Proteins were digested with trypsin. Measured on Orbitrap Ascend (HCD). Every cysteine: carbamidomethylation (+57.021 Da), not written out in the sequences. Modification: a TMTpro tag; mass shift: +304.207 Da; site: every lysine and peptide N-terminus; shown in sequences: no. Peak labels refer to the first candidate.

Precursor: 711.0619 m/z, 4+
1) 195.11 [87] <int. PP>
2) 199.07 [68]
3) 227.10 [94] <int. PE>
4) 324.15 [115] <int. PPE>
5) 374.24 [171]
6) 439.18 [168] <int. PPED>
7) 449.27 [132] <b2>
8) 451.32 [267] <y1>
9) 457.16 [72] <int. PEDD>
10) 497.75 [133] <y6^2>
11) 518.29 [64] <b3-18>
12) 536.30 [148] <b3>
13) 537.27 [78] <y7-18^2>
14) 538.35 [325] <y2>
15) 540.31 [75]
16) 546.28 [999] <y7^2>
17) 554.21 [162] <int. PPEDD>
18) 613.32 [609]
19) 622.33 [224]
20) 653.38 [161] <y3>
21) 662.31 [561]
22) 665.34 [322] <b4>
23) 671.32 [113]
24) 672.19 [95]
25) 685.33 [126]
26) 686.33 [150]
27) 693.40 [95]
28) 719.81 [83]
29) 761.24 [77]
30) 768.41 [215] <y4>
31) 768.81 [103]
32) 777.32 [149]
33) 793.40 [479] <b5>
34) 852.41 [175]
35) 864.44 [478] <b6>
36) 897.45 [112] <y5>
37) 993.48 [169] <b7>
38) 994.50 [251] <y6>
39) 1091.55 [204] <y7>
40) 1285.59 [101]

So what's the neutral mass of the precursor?
The neutral mass is 2840.218 Da, from (m/z − 1.00728) × 4.

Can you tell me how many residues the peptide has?
Peptide length = 20 residues.

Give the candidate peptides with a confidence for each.
GSSEQAES(+79.97)DNM(+15.99)DVPPEDDSK
Reliability: firm, 99%

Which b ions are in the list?
b2, b3, b4, b5, b6 and b7.